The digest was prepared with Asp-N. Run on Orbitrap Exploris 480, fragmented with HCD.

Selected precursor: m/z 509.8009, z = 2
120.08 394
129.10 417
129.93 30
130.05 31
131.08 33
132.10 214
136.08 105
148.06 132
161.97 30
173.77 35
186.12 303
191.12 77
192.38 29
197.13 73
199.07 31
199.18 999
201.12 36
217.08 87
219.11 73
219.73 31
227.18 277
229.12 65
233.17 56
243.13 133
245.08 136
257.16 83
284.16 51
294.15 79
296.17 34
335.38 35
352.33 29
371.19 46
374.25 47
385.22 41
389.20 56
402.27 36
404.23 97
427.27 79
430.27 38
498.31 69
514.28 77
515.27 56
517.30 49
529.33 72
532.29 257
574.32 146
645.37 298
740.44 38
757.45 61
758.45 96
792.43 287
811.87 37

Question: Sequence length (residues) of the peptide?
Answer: 9 residues.

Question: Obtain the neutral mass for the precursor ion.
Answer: From (m/z − 1.00728) × 2 we get 1017.587 Da.

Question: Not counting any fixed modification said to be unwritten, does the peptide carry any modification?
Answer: Modifications to report: none.

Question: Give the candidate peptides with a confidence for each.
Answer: LIFAGKQLE
Probability: 0.99
Alternatives: -

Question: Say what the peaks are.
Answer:
- F immonium, 120.08
- y1-H2O, 130.05
- y1, 148.06
- GK internal, 186.12
- FA-CO internal, 191.12
- a2, 199.18
- FA internal, 219.11
- b2, 227.18
- y2-H2O, 243.13
- KQ internal, 257.16
- y3-H2O, 371.19
- b3, 374.25
- AGKQ internal, 385.22
- y3, 389.20
- FAGK internal, 404.23
- b4-H2O, 427.27
- y4, 517.30
- y5, 574.32
- y6, 645.37
- b7-H2O, 740.44
- b7, 758.45
- y7, 792.43

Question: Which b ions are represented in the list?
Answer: b2, b3 and b7.